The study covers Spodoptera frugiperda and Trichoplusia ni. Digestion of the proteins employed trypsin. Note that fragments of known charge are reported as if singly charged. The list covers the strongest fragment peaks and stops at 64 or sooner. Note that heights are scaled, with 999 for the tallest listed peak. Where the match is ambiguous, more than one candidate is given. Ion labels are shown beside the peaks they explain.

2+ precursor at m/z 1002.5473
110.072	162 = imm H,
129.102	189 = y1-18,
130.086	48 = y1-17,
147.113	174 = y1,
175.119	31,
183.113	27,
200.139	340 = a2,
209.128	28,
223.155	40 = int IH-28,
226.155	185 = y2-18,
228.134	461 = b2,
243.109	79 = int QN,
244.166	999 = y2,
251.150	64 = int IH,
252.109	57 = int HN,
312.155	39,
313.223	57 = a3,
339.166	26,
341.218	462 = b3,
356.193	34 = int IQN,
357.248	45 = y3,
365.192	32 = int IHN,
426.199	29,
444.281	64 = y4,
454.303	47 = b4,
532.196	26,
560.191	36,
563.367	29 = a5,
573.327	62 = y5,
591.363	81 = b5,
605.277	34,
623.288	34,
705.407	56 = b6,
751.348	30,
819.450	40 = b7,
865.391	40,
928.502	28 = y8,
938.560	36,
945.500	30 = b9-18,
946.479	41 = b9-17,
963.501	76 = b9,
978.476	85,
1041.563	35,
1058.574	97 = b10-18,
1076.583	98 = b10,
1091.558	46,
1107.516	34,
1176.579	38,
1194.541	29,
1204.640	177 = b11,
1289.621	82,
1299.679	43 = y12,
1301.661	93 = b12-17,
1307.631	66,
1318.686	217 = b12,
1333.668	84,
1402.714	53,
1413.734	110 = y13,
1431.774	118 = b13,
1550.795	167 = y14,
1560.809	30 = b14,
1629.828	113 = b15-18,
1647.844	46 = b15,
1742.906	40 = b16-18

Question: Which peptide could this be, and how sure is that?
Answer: NLIIHNNGSIQNIESIPK
Confidence: 99%